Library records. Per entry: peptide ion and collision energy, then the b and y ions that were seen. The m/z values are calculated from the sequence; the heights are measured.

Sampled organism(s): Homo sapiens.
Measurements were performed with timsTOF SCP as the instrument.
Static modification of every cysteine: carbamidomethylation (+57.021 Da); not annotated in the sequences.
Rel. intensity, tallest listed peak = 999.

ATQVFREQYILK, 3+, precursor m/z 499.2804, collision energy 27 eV
x=373.281 y=934 "y3"
x=397.226 y=842 "y6²⁺"
x=400.219 y=638 "b4"
x=475.277 y=777 "y7²⁺"
x=536.344 y=555 "y4"
x=548.811 y=805 "y8²⁺"
x=562.280 y=860 "b9²⁺"
x=598.345 y=999 "y9²⁺"
x=662.375 y=999 "y10²⁺"
x=712.898 y=962 "y11²⁺"
x=793.445 y=370 "y6"

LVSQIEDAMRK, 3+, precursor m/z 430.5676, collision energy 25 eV
x=213.160 y=999 "b2"
x=428.250 y=661 "b4"
x=505.292 y=661 "y4"
x=539.271 y=755 "y9²⁺"
x=620.318 y=661 "y5"
x=749.361 y=834 "y6"
x=862.445 y=220 "y7"
x=1077.536 y=716 "y9"

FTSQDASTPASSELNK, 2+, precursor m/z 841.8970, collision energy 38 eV
x=464.214 y=999 "b4"
x=503.282 y=514 "y4"
x=650.278 y=930 "b6"
x=677.346 y=880 "y6"
x=748.384 y=524 "y7"
x=838.358 y=801 "b8"
x=845.436 y=781 "y8"
x=946.484 y=841 "y9"